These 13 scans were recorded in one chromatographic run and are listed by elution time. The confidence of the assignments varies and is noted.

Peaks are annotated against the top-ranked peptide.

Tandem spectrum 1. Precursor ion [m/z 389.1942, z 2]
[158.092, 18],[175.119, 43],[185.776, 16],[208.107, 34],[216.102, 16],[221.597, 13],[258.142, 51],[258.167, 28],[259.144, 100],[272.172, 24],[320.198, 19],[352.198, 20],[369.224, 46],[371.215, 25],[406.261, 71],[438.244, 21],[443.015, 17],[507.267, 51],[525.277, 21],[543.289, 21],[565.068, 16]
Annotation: none made
Peptide call: none found

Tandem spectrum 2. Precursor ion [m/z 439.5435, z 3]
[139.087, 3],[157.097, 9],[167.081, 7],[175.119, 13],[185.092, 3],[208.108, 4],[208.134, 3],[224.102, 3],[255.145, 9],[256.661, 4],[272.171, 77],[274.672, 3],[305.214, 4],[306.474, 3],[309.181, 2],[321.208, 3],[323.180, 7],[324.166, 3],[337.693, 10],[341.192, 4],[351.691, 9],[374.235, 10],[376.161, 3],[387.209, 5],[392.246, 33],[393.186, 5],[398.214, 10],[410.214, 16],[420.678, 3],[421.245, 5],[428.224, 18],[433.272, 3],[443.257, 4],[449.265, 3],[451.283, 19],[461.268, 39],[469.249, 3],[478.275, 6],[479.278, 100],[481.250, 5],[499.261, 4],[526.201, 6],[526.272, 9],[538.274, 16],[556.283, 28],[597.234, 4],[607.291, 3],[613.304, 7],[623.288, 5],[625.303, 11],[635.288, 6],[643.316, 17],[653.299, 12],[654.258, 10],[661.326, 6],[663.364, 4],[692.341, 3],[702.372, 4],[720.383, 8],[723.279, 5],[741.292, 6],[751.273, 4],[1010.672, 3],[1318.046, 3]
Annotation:
b2 479.28
y2 272.17
b2-H2O 461.27
b1 392.25
y6-H3PO4 556.28
a2 451.28
y4-H3PO4 428.22
y7-H3PO4 643.32
y1 175.12
y6 654.26
internal SP-CO 157.10
y2-NH3 255.15
b5 720.38
internal SP-H2O 167.08
y7 741.29
y4 526.20
y7-H2O 723.28
y5 597.23
b4 663.36
b5-H2O 702.37
y3-H3PO4 341.19
y5-H3PO4 499.26
whole tag 305.21
internal SP 185.09
Peptide call: (+304.21)-SSPSGASS(+79.97)PR
Assignment confidence: good
Calculated monoisotopic mass: 1315.6094 Da; Precursor error: -0.6 ppm; Backbone bonds with an ion: 8 of 9; From protein: E3 ubiquitin-protein ligase MYCBP2 (MYCBP2, O75592)

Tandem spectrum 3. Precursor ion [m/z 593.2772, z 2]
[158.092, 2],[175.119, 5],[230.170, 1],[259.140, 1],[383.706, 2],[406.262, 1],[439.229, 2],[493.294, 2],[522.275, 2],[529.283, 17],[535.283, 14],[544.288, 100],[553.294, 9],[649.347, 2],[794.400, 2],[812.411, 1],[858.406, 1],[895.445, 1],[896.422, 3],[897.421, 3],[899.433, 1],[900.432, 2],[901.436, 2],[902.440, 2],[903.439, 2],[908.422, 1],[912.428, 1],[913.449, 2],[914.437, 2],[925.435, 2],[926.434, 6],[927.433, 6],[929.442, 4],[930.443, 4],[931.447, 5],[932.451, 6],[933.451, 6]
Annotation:
p-H3PO4 2+ 544.29
y1 175.12
y3 439.23
b6-H3PO4 913.45
b4-H3PO4 649.35
y1-NH3 158.09
b2 493.29
y2-NH3 259.14
b1 406.26
b5-H3PO4 812.41
Peptide call: (+304.21)-TSS(+79.97)SYTR
Assignment confidence: tentative
Not ruled out: (+304.21)-TSSS(+79.97)YTR - tentative
The peaks do not settle the modification site.
From protein: Protein phosphatase 1 regulatory subunit 12A (PPP1R12A, O14974)

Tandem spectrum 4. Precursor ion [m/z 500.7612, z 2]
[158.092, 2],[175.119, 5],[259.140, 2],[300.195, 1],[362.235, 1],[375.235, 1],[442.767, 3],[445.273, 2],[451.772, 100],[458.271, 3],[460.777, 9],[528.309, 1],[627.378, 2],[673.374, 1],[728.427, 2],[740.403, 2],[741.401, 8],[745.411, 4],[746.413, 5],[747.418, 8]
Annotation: none made
Peptide call: unassigned

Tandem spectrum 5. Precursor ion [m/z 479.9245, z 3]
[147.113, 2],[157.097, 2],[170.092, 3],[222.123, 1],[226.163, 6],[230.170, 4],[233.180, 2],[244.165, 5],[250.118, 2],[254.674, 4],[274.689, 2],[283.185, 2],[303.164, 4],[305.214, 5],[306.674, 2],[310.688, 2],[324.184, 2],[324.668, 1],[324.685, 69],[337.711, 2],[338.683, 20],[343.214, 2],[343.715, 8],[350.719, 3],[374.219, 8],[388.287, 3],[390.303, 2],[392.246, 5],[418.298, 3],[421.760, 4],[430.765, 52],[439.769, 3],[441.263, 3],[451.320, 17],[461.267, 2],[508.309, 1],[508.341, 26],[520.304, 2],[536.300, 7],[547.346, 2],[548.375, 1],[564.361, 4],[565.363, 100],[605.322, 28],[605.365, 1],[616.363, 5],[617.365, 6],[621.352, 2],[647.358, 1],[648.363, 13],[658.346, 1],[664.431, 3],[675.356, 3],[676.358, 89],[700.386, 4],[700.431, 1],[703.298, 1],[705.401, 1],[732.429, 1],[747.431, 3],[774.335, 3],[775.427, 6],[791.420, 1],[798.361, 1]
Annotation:
y3 565.36
b5-H3PO4 676.36
b4-H3PO4 605.32
y2 508.34
y1 451.32
b3 536.30
b6-H3PO4 775.43
y1 2+ 226.16
whole tag 305.21
b1 392.25
y2 2+ 254.67
y4 664.43
b5 774.34
y3 2+ 283.19
internal VG 157.10
b2-H2O 461.27
a3 508.31
b4 703.30
Peptide call: (+304.21)-SSGS(+79.97)AVGGK(+304.21)
Assignment confidence: good
Calculated monoisotopic mass: 1436.7522 Da; Precursor error: -0.3 ppm; Backbone bonds with an ion: 7 of 8; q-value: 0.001; From protein: MAP/microtubule affinity-regulating kinase 3 (MARK3, P27448)

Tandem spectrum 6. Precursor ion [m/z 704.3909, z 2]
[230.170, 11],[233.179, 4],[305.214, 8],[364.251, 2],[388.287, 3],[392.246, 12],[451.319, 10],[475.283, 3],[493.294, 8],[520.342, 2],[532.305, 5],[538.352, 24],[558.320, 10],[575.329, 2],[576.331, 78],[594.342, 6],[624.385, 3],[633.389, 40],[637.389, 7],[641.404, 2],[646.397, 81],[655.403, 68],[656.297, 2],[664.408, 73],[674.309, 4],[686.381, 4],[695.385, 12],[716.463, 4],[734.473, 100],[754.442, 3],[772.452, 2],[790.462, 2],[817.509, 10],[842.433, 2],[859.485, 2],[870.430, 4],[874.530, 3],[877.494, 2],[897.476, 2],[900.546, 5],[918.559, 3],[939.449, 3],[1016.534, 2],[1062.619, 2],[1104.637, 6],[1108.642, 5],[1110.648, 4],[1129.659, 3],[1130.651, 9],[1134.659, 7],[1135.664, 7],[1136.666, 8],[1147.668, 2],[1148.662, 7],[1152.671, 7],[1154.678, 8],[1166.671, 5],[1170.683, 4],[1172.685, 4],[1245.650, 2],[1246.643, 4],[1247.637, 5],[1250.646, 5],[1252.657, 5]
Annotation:
y4 734.47
b3-H3PO4 576.33
p-H3PO4 2+ 655.40
y2 538.35
b1 392.25
p-H2O 2+ 695.39
y1 451.32
y5-H3PO4 817.51
whole tag 305.21
b2 493.29
b3 674.31
b5 870.43
y4-H2O 716.46
b2-H2O 475.28
b6-H2O 939.45
y6-H3PO4 918.56
a1 364.25
b5-H3PO4 772.45
b6-H3PO4 859.49
y5-H2O 897.48
a5 842.43
b3-H2O 656.30
y6 1016.53
y2-H2O 520.34
Peptide call: (+304.21)-STT(+79.97)PVSK(+304.21)
Assignment confidence: firm
Calculated monoisotopic mass: 1406.7667 Da; Precursor error: +0.4 ppm; Backbone bonds with an ion: 5 of 6; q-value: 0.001

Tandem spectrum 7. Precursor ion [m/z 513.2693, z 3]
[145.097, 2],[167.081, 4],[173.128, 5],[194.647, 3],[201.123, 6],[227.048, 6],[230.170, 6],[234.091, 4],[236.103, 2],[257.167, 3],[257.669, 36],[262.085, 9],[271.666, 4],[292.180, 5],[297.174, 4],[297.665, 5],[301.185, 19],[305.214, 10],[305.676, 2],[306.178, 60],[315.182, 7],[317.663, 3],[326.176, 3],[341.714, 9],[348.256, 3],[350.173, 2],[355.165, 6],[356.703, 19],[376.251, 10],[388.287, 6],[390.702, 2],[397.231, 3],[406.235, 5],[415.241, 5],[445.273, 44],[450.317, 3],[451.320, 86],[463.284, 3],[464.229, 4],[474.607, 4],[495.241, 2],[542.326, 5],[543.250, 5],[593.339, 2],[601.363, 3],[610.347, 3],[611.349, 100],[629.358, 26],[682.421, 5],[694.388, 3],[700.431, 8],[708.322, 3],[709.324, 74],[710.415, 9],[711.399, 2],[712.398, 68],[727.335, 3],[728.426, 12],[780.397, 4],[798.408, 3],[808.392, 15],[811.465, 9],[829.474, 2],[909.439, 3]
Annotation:
y2 611.35
y1 451.32
b4-H2O 709.32
y3 712.40
y2 2+ 306.18
b2-H3PO4 445.27
b4-H3PO4 629.36
y3 2+ 356.70
b5-H2O 808.39
b5-H3PO4 728.43
b1 376.25
whole tag 305.21
internal TC(+57.02) 262.09
y4 811.47
internal VT 201.12
y4 2+ 406.24
b2 543.25
b3-H3PO4 542.33
y2-NH3 2+ 297.67
internal VT-CO 173.13
internal TC(+57.02)-CO 234.09
b4 727.34
b6-H2O 909.44
y4-H2O 2+ 397.23
y3-H2O 694.39
a1 348.26
b6-H3PO4 829.47
y2-H2O 593.34
Peptide call: (+304.21)-AS(+79.97)PSVTC(+57.02)K(+304.21)
Assignment confidence: firm
Calculated monoisotopic mass: 1536.7868 Da; Precursor error: -0.5 ppm; Backbone bonds with an ion: 6 of 7; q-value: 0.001; From protein: Zinc finger protein 609 (ZNF609, O15014)

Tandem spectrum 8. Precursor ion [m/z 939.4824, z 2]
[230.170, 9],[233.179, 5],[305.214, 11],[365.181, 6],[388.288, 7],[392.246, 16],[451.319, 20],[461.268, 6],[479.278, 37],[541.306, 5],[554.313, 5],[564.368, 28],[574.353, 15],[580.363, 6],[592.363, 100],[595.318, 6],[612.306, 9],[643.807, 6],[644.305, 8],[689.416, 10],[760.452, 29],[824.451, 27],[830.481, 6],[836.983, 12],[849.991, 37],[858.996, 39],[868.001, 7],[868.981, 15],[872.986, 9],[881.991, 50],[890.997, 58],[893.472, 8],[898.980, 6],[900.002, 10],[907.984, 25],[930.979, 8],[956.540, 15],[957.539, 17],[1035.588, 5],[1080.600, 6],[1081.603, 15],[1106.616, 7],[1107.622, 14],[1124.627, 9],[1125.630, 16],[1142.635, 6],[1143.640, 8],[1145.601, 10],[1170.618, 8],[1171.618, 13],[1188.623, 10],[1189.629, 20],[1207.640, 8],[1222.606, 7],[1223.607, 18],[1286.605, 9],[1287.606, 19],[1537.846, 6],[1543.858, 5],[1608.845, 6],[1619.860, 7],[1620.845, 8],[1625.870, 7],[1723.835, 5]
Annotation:
b3 592.36
b2 479.28
y4-CH4SO 760.45
a3 564.37
y4 824.45
y1 451.32
b7-H3PO4 M+1 957.54
b1 392.25
b7-H3PO4 956.54
b3-H2O 574.35
whole tag 305.21
y8-H3PO4 1188.62
b4 689.42
y8 1286.61
y5-H3PO4 893.47
y8 2+ M+1 644.31
y8-CH4SO 1222.61
b2-H2O 461.27
y2 580.36
y8 2+ 643.81
Peptide call: (+304.21)-SSLPPTS(+79.97)PM(+15.99)EK(+304.21)
Assignment confidence: good
Calculated monoisotopic mass: 1876.9503 Da; Precursor error: -0.0 ppm; Backbone bonds with an ion: 7 of 10; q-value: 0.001; From protein: NHS-like protein 2 (NHSL2, Q5HYW2)

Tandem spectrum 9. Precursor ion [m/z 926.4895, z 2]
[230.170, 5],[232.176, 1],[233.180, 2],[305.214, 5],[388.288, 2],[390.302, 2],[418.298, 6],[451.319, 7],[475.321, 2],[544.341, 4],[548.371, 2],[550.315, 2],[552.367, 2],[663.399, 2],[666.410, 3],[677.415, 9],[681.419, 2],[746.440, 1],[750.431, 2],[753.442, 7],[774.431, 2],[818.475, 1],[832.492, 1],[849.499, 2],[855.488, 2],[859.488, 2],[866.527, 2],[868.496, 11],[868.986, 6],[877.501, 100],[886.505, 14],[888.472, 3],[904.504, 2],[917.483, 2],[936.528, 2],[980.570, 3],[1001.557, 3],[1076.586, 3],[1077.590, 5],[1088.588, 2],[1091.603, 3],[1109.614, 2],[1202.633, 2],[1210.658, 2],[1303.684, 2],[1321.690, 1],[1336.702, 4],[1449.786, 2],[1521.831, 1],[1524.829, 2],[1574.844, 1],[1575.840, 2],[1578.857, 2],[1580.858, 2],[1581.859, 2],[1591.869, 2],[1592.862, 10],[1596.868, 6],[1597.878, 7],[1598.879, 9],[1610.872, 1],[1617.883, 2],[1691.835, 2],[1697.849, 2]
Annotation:
p-H3PO4 2+ 877.50
y4 753.44
y1 451.32
b1 418.30
whole tag 305.21
b3-H3PO4 544.34
y10-H3PO4 1336.70
b7-H3PO4 1001.56
y3 666.41
b6-H3PO4 888.47
y7-H2O 1091.60
y6 980.57
p-H2O 2+ 917.48
y2 552.37
b10-H3PO4 1303.68
a1 390.30
b9-H3PO4 1202.63
y5 866.53
y5-NH3 849.50
b2 475.32
b5-H3PO4 774.43
b8-H3PO4 1088.59
y8 1210.66
y7 1109.61
Peptide call: (+304.21)-IGS(+79.97)TENISNTK(+304.21)
Assignment confidence: firm
Calculated monoisotopic mass: 1850.9636 Da; Precursor error: +0.5 ppm; Backbone bonds with an ion: 10 of 10; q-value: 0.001; From protein: E3 ubiquitin-protein ligase RBBP6 (RBBP6, Q7Z6E9)

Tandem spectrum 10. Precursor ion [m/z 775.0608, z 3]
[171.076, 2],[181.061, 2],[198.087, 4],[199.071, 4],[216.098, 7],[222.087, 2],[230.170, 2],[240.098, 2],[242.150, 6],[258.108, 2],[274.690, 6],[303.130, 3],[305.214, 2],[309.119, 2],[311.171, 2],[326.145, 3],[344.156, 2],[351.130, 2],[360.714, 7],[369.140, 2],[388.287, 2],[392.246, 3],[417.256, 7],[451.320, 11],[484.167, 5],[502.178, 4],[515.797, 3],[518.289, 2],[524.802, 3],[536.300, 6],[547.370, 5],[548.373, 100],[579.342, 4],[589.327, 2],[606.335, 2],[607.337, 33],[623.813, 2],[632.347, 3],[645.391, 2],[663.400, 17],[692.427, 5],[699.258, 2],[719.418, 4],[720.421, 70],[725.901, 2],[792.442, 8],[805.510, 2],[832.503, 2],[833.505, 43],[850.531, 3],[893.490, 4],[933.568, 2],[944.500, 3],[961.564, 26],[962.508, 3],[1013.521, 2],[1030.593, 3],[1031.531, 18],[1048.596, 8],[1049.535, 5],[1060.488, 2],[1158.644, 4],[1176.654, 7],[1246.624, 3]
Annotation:
y2 548.37
b5 720.42
b6 833.51
b4 607.34
b7 961.56
y3 663.40
y1 451.32
y4 792.44
b8 1048.60
internal QS 216.10
b9 1176.65
internal LQ 242.15
b3 536.30
y2 2+ 274.69
y7-H3PO4 1049.54
a5 692.43
y5 893.49
b9-H2O 1158.64
internal QS-H2O 198.09
a4 579.34
y6-H3PO4 962.51
b8-H2O 1030.59
internal QSQ-H2O 326.15
internal SQS 303.13
b1 392.25
a7 933.57
whole tag 305.21
b4-H2O 589.33
a6 805.51
internal QSQ 344.16
y6 1060.49
y3-H2O 645.39
b3-H2O 518.29
Peptide call: (+304.21)-SGSALLQSQSS(+79.97)TEDPK(+304.21)
Assignment confidence: good
Calculated monoisotopic mass: 2322.1601 Da; Precursor error: +0.2 ppm; Backbone bonds with an ion: 14 of 15; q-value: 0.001; From protein: E3 ubiquitin-protein ligase BRE1A (RNF20, Q5VTR2)

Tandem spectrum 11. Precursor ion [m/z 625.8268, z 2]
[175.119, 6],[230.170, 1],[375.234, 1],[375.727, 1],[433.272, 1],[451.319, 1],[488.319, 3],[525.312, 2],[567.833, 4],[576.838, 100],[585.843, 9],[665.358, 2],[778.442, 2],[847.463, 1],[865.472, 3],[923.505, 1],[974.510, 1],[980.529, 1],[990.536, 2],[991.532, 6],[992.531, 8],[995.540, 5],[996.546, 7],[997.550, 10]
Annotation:
p-H3PO4 2+ 576.84
y1 175.12
b6-H3PO4 865.47
y4 488.32
b4-H3PO4 665.36
b5-H3PO4 778.44
y3 375.23
b2 433.27
Peptide call: (+304.21)-GAYS(+79.97)LSIR
Assignment confidence: firm
Calculated monoisotopic mass: 1249.6392 Da; Precursor error: -0.2 ppm; Backbone bonds with an ion: 4 of 7

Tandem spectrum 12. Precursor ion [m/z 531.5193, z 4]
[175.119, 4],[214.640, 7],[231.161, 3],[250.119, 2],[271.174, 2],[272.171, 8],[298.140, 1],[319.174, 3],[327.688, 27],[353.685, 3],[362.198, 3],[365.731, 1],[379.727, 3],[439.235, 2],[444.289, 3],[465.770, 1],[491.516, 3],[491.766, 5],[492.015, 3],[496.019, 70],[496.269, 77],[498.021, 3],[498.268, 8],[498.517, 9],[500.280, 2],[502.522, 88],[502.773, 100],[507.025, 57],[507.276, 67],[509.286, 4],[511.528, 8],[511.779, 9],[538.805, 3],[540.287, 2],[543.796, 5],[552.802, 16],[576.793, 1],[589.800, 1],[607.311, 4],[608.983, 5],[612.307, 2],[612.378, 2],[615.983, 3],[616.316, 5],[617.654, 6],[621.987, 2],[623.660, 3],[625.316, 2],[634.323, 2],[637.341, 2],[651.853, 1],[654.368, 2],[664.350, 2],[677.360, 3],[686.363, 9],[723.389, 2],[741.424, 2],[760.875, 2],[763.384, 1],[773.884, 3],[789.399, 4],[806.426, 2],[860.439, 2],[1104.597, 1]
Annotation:
p-H3PO4 4+ M+1 507.28
p-H3PO4 4+ 507.03
y5 2+ 327.69
b8 2+ 552.80
b11-H3PO4 2+ 686.36
y2 272.17
y3 2+ 214.64
b8-H2O 2+ 543.80
b7 2+ 509.29
y1 175.12
y6-H3PO4 2+ 362.20
b1 2+ 231.16
b4 2+ 379.73
y5-NH3 2+ 319.17
b3-NH3 612.38
y4-NH3 540.29
y6-H3PO4 723.39
b2-NH3 2+ 271.17
b4-NH3 741.42
b7-H2O 2+ 500.28
y12-H3PO4 2+ 634.32
y5-NH3 637.34
y5 654.37
internal PAE 298.14
b10 2+ 651.85
b8 1104.60
b6 2+ 465.77
Peptide call: (+304.21)-RPAEATSSPTS(+79.97)PERPR
Assignment confidence: firm
Calculated monoisotopic mass: 2122.0493 Da; Precursor error: -0.6 ppm; Backbone bonds with an ion: 10 of 15; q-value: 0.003; From protein: Multiple myeloma tumor-associated protein 2 (MMTAG2, Q9BU76)

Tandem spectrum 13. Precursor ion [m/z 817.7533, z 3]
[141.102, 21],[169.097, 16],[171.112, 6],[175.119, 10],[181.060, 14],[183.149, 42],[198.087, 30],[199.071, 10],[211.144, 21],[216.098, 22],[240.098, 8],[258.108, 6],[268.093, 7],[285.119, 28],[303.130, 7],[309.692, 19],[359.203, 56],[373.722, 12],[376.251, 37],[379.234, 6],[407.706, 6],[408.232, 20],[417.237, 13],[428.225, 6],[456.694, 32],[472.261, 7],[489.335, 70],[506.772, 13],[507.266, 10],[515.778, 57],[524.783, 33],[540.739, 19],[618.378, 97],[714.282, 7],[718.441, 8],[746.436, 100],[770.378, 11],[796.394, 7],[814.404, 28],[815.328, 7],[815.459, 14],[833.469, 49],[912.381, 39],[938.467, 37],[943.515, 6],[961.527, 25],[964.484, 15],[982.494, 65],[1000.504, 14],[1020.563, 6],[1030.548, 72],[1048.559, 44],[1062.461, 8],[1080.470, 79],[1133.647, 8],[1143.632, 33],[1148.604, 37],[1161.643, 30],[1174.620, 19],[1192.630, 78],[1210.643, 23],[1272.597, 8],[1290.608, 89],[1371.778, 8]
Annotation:
b4 746.44
b3 618.38
y12 1290.61
y10 1080.47
y12-H3PO4 1192.63
b7-H2O 1030.55
b2 489.34
y10-H3PO4 982.49
y3 359.20
b5 833.47
b7 1048.56
internal LP-CO 183.15
y8 912.38
b1 376.25
b8-H2O 1143.63
y8 2+ 456.69
internal QS-H2O 198.09
b8 1161.64
y8-H3PO4 814.40
internal SQS-H2O 285.12
b6 961.53
internal QS 216.10
internal LP 211.14
internal PA-CO 141.10
y10 2+ 540.74
internal PA 169.10
b5-H2O 815.46
y1 175.12
internal EQ-H2O 240.10
a8 1133.65
y10-H2O 1062.46
b10 1371.78
a4 718.44
y12-H2O 1272.60
y7 815.33
internal SQS 303.13
y6 714.28
a7 1020.56
y4-H3PO4 428.23
b6-H2O 943.52
internal PLPA 379.23
y8-H3PO4 2+ 407.71
internal EQ 258.11
Peptide call: (+304.21)-ALEQSQSLPLPAPTSTS(+79.97)PSR
Assignment confidence: good
Calculated monoisotopic mass: 2450.2379 Da; Precursor error: +0.1 ppm; Backbone bonds with an ion: 14 of 19; From protein: Guanine nucleotide exchange factor DBS (MCF2L, O15068)

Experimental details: Organism of origin: Homo sapiens. The sample: run type: fraction series; extract: Fe-NTA phosphopeptide enrichment; fraction: 10. Proteolytic enzyme: trypsin. Setup: Orbitrap Ascend, HCD.